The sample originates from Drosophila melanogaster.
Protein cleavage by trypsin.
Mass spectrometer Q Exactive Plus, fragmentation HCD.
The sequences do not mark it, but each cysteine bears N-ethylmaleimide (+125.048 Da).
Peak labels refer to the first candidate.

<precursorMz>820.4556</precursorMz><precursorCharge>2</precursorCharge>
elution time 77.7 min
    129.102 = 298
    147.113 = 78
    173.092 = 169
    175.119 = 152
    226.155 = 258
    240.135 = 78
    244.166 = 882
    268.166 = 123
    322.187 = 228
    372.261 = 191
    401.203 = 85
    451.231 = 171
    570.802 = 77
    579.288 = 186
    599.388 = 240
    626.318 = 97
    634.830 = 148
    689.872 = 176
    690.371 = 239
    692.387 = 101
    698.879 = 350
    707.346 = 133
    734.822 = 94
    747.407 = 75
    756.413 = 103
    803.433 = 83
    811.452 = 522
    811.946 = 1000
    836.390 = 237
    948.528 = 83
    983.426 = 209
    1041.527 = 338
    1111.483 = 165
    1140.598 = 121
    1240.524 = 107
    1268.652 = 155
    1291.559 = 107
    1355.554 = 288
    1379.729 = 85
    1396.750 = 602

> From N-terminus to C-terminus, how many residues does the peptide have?
A total of 13 residues.

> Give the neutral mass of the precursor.
By the relation M = (m/z − 1.00728) × 2, M is 1638.897 Da.

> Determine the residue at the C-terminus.
Lysine, i.e. K.

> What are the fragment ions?
mz,ion
147.11,y_1+
244.17,y_2+
372.26,y_3+
599.39,y_5+
948.53,y_8+
692.39,b_5+
1041.53,b_8+
1140.60,b_9+
570.80,b_9++
1268.65,b_10+
634.83,b_10++
1396.75,b_11+
698.88,b_11++
747.41,b_12++
129.10,y_1-H2O+
226.16,y_2-H2O+
626.32,b_10-NH3++
1379.73,b_11-NH3+
689.87,b_11-H2O++
690.37,b_11-NH3++
811.45,parent-H2O++
811.95,parent-NH3++

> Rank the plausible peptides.
QFLFRPHDVQKPK
How sure: firm
Likely interfering peptide: ATIDEQM(+15.99)EQQEFR/2 at m/z 820.86, with b_2+ 173.09, y_1+ 175.12, y_2+ 322.19, b_4+ 401.20, y_3+ 451.23, y_4+ 579.29, y_5+ 707.35, y_6+ 836.39, y_7+ 983.43, y_8+ 1111.48, y_9+ 1240.52, y_10+ 1355.55